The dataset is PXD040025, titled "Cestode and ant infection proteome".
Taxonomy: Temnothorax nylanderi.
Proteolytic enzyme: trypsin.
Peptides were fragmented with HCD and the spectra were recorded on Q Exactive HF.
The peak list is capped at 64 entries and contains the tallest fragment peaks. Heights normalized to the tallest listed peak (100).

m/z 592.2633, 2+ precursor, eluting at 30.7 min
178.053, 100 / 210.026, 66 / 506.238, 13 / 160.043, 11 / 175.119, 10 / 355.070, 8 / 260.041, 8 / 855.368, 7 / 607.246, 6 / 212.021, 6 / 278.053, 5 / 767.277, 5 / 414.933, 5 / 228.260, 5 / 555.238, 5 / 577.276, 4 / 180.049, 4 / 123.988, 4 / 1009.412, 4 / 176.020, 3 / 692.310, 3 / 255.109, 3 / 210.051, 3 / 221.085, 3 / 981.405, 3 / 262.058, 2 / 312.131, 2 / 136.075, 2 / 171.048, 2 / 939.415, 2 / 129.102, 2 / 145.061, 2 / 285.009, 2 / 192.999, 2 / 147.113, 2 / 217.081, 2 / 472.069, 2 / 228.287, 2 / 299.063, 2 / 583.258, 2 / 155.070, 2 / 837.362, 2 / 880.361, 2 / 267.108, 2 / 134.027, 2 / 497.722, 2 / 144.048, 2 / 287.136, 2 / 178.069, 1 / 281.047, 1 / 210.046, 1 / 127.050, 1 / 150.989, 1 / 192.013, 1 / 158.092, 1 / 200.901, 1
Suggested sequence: (cam)-DRYDC(cam)IER
Estimated confidence: 50%
Lower-ranked matches: D(cam)RYDC(cam)IER (prob. 40%)
The site of the modification is ambiguous.
Identified fragments for the leading candidate: {"175.119": "y1", "577.276": "y4", "855.368": "y6", "506.238": "y7++", "607.246": "b4", "767.277": "b5", "880.361": "b6", "1009.412": "b7", "158.092": "y1-NH3", "287.136": "y2-NH3", "837.362": "y6-H2O", "497.722": "y7-NH3++", "312.131": "b2-NH3", "145.061": "a1", "981.405": "a7", "583.258": "parent-H2O++", "136.075": "immonium Y"}